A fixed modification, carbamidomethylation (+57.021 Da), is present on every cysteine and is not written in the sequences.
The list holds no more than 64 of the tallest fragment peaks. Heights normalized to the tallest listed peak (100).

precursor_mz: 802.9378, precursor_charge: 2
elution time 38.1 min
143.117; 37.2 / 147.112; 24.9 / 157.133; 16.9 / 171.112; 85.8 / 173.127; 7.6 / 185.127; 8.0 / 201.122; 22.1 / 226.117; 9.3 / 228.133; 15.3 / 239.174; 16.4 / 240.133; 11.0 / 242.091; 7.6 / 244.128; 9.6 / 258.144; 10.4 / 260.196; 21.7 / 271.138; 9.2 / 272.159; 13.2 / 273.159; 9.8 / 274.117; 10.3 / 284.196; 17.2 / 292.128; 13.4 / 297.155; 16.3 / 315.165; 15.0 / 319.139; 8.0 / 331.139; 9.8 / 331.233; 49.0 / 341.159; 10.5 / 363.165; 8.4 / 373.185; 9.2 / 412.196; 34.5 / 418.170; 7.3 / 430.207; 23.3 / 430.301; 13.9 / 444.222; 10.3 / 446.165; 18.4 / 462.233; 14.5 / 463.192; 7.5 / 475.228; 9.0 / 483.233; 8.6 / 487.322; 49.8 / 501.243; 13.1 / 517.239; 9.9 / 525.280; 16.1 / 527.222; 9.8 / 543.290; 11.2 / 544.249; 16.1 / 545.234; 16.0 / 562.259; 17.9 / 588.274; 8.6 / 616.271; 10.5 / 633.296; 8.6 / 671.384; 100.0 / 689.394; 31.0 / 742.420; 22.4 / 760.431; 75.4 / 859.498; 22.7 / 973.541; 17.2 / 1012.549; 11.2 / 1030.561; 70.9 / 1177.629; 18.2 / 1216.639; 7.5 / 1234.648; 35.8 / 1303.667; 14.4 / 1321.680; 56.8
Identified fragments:
  143.117 a2
  147.112 y1
  157.133 int. AI-CO
  171.112 b2
  173.127 int. IS-CO
  185.127 int. AI
  201.122 int. IS
  228.133 int. GVA
  240.133 int. ISG-H2O
  258.144 int. ISG
  260.196 y2
  271.138 int. GNV
  272.159 int. AIS
  274.117 int. AW[+15.9949]
  284.196 b3
  292.128 int. SGF
  319.139 int. FGN
  331.139 int. AW[+15.9949]G
  331.233 y3
  373.185 int. VAW[+15.9949]
  430.207 int. VAW[+15.9949]G
  430.301 y4
  487.322 y5
  689.394 y6
  760.431 y7
  859.498 y8
  973.541 y9
  1030.561 y10
  1177.629 y11
  1234.648 y12
  1303.667 y13-H2O
  1321.680 y13
Hits: {"VAISGFGNVAW[+15.9949]GVALK": "90%"}
Modifications: oxidation on W11
Calculated monoisotopic mass: 1603.8722 Da
Mass error: -7.0 ppm
Backbone bonds with an ion: 14 of 15
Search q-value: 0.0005
Protein: Glutamate dehydrogenase (Fjoh_0708, A5FM33)
Taxon: Flavobacterium johnsoniae
Measured neutral mass: 1603.861 Da
Residues the ladder does not order: V1-A2

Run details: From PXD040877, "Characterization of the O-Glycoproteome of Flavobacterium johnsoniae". This sample is of Flavobacterium johnsoniae UW101 origin. Conditions of this sample: strain: UW101; material: soluble fraction; extract: SDS-PAGE gel bands, trypsin digest. Protein digestion was performed with trypsin. Recorded on Orbitrap Fusion Lumos.